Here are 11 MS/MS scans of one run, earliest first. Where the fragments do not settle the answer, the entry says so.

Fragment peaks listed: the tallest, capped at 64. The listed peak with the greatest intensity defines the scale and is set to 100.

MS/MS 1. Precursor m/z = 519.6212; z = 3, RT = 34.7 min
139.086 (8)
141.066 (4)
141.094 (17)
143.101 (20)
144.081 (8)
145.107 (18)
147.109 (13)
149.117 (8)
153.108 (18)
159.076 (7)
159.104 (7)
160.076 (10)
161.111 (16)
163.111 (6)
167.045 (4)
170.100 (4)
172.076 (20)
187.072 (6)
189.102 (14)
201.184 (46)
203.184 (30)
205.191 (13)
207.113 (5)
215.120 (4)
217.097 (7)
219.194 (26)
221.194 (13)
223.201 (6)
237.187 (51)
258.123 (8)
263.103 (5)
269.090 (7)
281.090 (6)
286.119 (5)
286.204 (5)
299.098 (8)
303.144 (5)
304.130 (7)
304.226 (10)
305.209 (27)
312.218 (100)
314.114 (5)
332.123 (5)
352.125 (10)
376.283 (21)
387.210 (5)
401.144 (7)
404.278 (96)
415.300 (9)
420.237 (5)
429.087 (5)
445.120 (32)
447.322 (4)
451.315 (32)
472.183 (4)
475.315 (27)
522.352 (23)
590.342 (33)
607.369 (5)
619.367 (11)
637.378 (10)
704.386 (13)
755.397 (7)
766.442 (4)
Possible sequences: no confident match

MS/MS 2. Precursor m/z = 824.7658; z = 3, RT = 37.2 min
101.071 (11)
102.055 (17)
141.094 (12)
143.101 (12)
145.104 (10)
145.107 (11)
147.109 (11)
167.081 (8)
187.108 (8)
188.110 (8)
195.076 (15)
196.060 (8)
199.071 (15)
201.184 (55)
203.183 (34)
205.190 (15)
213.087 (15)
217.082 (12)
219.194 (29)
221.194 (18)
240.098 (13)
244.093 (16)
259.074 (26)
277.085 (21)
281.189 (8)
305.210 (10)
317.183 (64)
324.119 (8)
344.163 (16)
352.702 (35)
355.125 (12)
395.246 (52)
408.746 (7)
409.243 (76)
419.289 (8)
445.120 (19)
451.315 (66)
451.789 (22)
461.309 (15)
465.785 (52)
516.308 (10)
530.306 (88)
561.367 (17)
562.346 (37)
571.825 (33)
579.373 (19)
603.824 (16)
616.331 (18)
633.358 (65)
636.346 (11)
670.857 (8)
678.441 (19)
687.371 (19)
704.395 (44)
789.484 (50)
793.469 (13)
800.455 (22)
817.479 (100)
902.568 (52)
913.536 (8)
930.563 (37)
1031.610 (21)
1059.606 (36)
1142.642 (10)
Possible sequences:
#1 (+304.21)-RGDALIEM(+15.99)ESEQDVQK(+304.21) - firm, 99%
Assignments: 817.479 b5; 530.306 b7 2+; 409.243 b5 2+; 451.315 y1; 633.358 b3; 317.183 b3 2+; 465.785 b6 2+; 902.568 a6; 789.484 a5; 704.395 b4; 562.346 y2-NH3; 930.563 b6; 1059.606 b7; 352.702 b4 2+; 259.074 internal-EM(+15.99)-H2O; 800.455 b5-NH3; 1031.610 a7; 277.085 internal-EM(+15.99); 687.371 b4-NH3; 579.373 y2; 678.441 y3; 616.331 b3-NH3; 102.055 immonium E; 561.367 y2-H2O; 603.824 b8 2+; 244.093 internal-QD; 461.309 b1; 199.071 internal-ES-H2O; 793.469 y4; 217.082 internal-ES; 101.071 immonium Q; 1142.642 b8-CH4SO; 305.210 whole tag; 913.536 b6-NH3

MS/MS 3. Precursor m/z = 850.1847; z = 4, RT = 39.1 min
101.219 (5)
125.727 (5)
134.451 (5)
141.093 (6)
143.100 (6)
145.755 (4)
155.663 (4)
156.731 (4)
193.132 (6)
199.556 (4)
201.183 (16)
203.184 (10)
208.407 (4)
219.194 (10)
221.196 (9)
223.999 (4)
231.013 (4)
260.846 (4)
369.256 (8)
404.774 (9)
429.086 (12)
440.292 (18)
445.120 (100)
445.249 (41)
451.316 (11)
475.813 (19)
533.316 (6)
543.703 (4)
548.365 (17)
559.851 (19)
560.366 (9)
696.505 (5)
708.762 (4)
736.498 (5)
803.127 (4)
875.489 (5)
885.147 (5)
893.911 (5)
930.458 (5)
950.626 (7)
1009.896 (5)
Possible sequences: no peptide assigned

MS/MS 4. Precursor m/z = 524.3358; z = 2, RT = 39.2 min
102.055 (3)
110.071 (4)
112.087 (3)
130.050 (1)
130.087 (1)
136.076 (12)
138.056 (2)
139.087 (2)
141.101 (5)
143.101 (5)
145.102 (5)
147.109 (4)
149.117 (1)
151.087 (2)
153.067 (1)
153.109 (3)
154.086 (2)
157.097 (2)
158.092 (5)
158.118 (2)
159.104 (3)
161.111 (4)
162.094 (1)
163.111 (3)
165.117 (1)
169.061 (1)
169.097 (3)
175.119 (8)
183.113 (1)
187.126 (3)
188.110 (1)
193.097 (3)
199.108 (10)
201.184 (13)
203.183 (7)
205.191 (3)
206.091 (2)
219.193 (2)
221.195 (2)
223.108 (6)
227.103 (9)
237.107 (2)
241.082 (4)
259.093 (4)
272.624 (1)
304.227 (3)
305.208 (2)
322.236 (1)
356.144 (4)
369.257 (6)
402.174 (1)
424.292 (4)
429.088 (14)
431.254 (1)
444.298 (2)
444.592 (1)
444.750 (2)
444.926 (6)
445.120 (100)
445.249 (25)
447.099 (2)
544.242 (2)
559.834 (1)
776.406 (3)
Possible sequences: no reliable match

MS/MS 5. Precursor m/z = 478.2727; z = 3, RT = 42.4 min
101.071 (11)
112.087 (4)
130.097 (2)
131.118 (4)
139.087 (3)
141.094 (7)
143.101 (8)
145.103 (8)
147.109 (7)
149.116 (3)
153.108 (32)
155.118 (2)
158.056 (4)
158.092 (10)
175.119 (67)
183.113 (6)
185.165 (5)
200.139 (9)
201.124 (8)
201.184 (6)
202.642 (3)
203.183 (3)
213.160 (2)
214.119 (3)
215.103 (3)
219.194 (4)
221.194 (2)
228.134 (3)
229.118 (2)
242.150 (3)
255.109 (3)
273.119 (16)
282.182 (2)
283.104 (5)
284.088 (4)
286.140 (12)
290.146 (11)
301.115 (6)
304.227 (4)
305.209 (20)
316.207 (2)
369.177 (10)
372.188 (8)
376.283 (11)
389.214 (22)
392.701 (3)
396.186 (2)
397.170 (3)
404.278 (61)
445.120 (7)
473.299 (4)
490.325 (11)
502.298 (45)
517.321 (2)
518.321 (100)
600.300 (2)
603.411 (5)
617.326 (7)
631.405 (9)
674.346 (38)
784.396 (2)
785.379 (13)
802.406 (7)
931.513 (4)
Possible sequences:
#1 (+304.21)-VNLQGDIVDR - firm, 99%
Assignments: 518.321 b2; 175.119 y1; 404.278 b1; 502.298 y4; 674.346 y6; 389.214 y3; 305.209 whole tag; 273.119 y2-NH3; 785.379 y7-NH3; 286.140 internal-GDI; 490.325 a2; 290.146 y2; 101.071 immonium Q; 376.283 a1; 158.092 y1-NH3; 200.139 internal-NL-CO; 631.405 b3; 372.188 y3-NH3; 201.124 internal-DI-CO; 802.406 y7; 617.326 y5; 301.115 internal-QGD; 185.165 internal-IV-CO; 603.411 a3; 931.513 b6; 112.087 immonium R-NH3; 215.103 internal-VD; 392.701 y7-H2O 2+; 228.134 internal-NL; 242.150 internal-LQ; 229.118 internal-DI; 784.396 y7-H2O; 600.300 y5-NH3; 213.160 internal-IV

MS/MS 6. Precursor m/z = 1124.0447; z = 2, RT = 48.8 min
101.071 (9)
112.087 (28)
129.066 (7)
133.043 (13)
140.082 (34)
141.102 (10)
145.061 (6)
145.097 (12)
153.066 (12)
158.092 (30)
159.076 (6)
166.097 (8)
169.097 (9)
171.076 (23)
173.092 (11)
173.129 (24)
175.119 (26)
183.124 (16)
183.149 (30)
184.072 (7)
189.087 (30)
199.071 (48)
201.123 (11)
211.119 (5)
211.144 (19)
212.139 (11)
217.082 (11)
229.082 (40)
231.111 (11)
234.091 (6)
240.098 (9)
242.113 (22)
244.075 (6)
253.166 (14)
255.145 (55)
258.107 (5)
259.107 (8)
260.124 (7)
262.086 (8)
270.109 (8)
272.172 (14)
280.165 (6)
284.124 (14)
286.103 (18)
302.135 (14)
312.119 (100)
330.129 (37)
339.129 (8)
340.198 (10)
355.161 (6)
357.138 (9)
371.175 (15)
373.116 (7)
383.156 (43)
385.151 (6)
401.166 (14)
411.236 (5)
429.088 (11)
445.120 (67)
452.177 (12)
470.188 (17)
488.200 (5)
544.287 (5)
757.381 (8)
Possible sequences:
#1 (+42.01)-ADTASLRAPLC(+57.02)TEQFGSGAPR - good, 90%
Assignments: 312.119 b3-H2O; 255.145 y2-NH3; 383.156 b4-H2O; 229.082 b2; 330.129 b3; 158.092 y1-NH3; 112.087 immonium R-NH3; 175.119 y1; 242.113 internal-TAS-H2O; 470.188 b5-H2O; 371.175 internal-PLC(+57.02); 302.135 a3; 401.166 b4; 272.172 y2; 133.043 immonium C(cam); 101.071 immonium Q; 757.381 b7; 260.124 internal-TAS; 488.200 b5; 544.287 y6

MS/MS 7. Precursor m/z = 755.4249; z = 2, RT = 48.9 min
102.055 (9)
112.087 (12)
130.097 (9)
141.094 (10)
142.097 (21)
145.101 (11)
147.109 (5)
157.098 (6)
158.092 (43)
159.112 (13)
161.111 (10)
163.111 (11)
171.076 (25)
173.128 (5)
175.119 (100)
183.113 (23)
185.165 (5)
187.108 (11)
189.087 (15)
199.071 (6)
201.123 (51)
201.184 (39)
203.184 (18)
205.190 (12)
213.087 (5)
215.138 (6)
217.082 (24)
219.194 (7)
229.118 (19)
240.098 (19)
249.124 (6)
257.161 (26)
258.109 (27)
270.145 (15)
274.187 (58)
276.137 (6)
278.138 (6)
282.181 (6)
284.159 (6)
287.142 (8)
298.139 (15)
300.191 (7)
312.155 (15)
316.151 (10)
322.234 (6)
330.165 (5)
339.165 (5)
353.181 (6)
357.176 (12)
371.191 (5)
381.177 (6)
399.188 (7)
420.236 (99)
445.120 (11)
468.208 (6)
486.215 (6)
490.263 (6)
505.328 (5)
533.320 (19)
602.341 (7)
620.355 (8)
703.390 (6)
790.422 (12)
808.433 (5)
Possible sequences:
#1 (+304.21)-DLSTSVLSEVR - firm, 99%
Assignments: 175.119 y1; 420.236 b1; 274.187 y2; 158.092 y1-NH3; 257.161 y2-NH3; 533.320 b2; 298.139 internal-SEV-H2O; 312.155 internal-LSE-H2O; 112.087 immonium R-NH3; 790.422 b5-H2O; 316.151 internal-SEV; 102.055 immonium E; 620.355 b3; 300.191 internal-SVL; 602.341 b3-H2O; 490.263 y4; 282.181 internal-SVL-H2O; 703.390 b4-H2O; 808.433 b5; 330.165 internal-LSE; 505.328 a2

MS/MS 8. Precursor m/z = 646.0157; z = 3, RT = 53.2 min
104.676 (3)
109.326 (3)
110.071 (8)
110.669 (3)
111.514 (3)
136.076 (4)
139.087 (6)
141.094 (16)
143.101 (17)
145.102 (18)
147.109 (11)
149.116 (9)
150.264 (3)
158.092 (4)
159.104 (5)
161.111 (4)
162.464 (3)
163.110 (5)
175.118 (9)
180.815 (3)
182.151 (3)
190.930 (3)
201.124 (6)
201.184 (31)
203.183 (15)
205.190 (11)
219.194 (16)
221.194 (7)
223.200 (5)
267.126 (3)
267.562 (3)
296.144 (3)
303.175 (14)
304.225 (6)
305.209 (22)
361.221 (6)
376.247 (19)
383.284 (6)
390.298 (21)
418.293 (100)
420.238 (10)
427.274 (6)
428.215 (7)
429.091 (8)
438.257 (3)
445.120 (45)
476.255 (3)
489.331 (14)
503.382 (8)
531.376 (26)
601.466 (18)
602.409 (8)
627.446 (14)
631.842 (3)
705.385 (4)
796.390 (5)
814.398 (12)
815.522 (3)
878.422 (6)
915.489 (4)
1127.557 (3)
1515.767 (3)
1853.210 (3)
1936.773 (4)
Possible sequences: no reliable match

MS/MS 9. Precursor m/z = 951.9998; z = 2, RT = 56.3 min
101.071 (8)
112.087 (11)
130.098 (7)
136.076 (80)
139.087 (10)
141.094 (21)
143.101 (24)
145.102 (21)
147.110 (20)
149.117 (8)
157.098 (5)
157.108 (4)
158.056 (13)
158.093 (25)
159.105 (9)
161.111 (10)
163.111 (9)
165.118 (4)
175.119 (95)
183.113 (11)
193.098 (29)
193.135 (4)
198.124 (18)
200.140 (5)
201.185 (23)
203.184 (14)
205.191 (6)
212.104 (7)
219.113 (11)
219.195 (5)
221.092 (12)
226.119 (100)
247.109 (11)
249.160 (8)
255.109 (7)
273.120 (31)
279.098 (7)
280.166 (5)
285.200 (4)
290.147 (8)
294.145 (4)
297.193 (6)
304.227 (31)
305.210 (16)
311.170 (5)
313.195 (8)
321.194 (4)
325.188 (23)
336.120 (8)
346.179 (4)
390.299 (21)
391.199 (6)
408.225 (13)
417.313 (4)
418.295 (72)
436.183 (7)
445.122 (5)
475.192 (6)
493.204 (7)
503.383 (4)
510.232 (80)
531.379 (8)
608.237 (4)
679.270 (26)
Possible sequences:
#1 (+304.21)-LLPQVM(+15.99)YLDGYDR - good, 90%
Assignments: 226.119 internal-PQ; 175.119 y1; 136.076 immonium Y; 510.232 y4; 418.295 b1; 273.120 y2-NH3; 193.098 internal-GY-CO; 158.093 y1-NH3; 325.188 internal-PQV; 390.299 a1; 198.124 internal-PQ-CO; 305.210 whole tag; 221.092 internal-GY; 112.087 immonium R-NH3; 219.113 internal-VM(+15.99)-CO; 247.109 internal-VM(+15.99); 101.071 immonium Q; 531.379 b2; 336.120 internal-DGY; 290.147 y2; 279.098 internal-YD; 493.204 y4-NH3; 436.183 y3-NH3; 157.108 y1-H2O; 608.237 y5-NH3; 503.383 a2

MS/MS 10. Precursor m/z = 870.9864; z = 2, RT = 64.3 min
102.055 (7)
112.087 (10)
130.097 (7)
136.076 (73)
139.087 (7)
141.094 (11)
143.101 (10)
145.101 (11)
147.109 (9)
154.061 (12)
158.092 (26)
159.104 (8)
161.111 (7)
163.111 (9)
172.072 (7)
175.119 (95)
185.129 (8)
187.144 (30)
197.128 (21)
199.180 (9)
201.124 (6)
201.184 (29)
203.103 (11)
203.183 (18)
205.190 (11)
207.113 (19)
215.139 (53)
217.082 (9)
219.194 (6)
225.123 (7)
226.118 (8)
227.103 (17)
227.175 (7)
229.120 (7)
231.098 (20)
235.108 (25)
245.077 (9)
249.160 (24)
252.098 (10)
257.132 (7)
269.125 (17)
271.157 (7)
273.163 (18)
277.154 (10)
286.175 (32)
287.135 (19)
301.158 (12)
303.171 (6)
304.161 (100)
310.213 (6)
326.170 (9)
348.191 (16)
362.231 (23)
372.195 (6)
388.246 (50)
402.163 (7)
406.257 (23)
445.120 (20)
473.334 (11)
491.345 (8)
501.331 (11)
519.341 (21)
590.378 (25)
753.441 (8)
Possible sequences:
#1 (+304.21)-TLAYIITELDER - firm, 99%
Assignments: 304.161 y2; 175.119 y1; 136.076 immonium Y; 158.092 y1-NH3; 590.378 b3; 406.257 b1; 519.341 b2; 287.135 y2-NH3; 348.191 internal-LAY; 501.331 b2-H2O; 112.087 immonium R-NH3; 753.441 b4; 491.345 a2; 102.055 immonium E; 402.163 y3-NH3

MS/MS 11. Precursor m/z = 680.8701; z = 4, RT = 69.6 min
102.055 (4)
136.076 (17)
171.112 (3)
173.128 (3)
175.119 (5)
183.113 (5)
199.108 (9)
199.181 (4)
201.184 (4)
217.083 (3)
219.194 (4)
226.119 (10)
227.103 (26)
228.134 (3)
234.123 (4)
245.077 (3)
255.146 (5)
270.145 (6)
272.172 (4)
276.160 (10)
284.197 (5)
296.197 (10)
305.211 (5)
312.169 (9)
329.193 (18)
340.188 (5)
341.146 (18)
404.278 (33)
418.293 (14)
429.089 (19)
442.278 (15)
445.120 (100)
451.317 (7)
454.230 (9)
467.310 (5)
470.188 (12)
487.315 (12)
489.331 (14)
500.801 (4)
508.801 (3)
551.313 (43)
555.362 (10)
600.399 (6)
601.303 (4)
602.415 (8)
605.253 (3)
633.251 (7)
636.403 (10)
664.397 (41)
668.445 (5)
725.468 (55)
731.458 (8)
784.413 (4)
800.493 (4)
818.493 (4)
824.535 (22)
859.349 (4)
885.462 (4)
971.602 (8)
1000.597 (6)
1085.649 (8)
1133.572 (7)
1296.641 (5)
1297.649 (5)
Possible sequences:
#1 (+304.21)-VM(+15.99)IPQDEYPEINFVGLLIGPR - firm, 99%
Assignments: 725.468 y7; 551.313 b2; 664.397 b3; 404.278 b1; 227.103 internal-PE; 824.535 y8; 341.146 internal-PQD; 329.193 y3; 136.076 immonium Y; 442.278 y4; 470.188 internal-PQDE; 487.315 b2-CH4SO; 226.119 internal-PQ; 636.403 a3; 555.362 y5; 454.230 internal-IPQD; 199.108 internal-PE-CO; 312.169 y3-NH3; 1085.649 y10; 971.602 y9; 1133.572 b7; 633.251 internal-PQDEY; 600.399 b3-CH4SO; 305.211 whole tag; 340.188 internal-PEI; 284.197 internal-GLL; 668.445 y6; 255.146 y2-NH3; 175.119 y1; 1297.649 b8 iso1; 1296.641 b8; 102.055 immonium E; 601.303 internal-PEINF; 272.172 y2; 245.077 internal-DE; 228.134 internal-IN; 171.112 internal-GL; 217.083 internal-DE-CO

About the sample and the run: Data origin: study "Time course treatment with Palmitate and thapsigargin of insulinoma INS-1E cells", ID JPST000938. The material is from Rattus rattus. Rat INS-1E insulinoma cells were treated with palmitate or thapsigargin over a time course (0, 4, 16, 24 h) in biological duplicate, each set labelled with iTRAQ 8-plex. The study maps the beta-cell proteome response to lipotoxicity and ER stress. Proteins digested, iTRAQ 8-plex labelled, pooled, fractionated by liquid chromatography (fractions each run separately), analysed by LC-MS/MS on LTQ Orbitrap Velos. Conditions of this sample: material: INS-1E insulinoma cells; strain: INS-1E. Protease used: trypsin. MS instrument: LTQ Orbitrap Velos | fragmentation: HCD.